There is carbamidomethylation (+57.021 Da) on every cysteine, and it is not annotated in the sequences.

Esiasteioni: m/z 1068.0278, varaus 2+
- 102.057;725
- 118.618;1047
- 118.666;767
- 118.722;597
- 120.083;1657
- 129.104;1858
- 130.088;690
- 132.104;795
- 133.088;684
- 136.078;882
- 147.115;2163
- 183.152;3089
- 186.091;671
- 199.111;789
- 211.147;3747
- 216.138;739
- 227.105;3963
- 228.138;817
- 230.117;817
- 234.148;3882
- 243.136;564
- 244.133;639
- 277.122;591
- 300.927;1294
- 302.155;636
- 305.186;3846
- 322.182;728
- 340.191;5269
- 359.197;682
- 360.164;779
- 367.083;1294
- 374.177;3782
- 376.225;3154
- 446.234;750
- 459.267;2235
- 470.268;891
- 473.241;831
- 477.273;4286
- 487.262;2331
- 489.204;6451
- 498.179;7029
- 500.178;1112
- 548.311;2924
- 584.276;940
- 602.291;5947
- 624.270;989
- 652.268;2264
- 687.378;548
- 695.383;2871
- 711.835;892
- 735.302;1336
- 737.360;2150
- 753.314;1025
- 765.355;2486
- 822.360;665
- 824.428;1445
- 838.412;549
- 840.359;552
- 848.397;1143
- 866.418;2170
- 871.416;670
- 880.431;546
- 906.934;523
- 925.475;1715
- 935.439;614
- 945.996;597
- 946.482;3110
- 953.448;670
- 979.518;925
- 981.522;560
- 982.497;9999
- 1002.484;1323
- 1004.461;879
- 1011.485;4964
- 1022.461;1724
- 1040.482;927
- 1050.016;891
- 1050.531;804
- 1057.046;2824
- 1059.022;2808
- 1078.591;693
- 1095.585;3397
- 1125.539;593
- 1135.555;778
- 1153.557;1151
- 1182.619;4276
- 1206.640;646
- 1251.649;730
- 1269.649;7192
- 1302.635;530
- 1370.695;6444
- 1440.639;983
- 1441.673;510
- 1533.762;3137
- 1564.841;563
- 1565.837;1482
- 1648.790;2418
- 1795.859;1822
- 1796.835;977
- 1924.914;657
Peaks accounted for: 147.115 y1 +K, 234.148 y2 +S, 305.186 y3 +A, 376.225 y4 +A, 477.273 y5 +T, 548.311 y6 +A, 695.383 y7 +F, 824.428 y8 +E, 925.475 y9 +T, 982.497 y10 +G, 1095.585 y11 +L, 1182.619 y12 +S, 1269.649 y13 +S, 1370.695 y14 +T, 1533.762 y15 +Y, 1648.790 y16 +D, 1795.859 y17 +F, 1924.914 y18 +E, 1011.485 y19 2+ +P, 211.147 b2 +LP, 340.191 b3 +E, 487.262 b4 +F, 602.291 b5 +D, 765.355 b6 +Y, 1153.557 b10, 129.104 y1-H2O, 130.088 y1-NH3, 216.138 y2-H2O, 359.197 y4-NH3, 459.267 y5-H2O, 1251.649 y13-H2O, 1002.484 y19-H2O 2+, 322.182 b3-H2O, 584.276 b5-H2O, 848.397 b7-H2O, 1022.461 b9-H2O, 1135.555 b10-H2O, 183.152 a2, 737.360 a6, 1059.022 precursor-H2O 2+, 199.111 internal PE-CO, 227.105 internal PE, 230.117 internal AAS, 244.133 internal ATA, 277.122 internal EF, 374.177 internal PEF, 489.204 internal PEFD, 652.268 internal PEFDY, 102.057 imm E, 120.083 imm F, 136.078 imm Y
Best match: LPEFDYTSSLGTEFATAASK
Conf.: firm, 99%
Theoretical neutral mass: 2134.0106 Da | Mass error: +14.2 ppm | Matched intensity: 73% | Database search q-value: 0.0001 | Taxon: Carnobacterium maltaromaticum | Order taken from the database: none

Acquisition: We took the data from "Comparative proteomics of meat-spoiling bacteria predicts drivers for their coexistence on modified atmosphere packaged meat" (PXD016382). Sample conditions: material: bacterial cells; medium: meat simulation medium; time: exponential growth phase. Proteins were proteolysed with trypsin. Mass spectrometer: Q Exactive HF-X. Fragmentation method: HCD.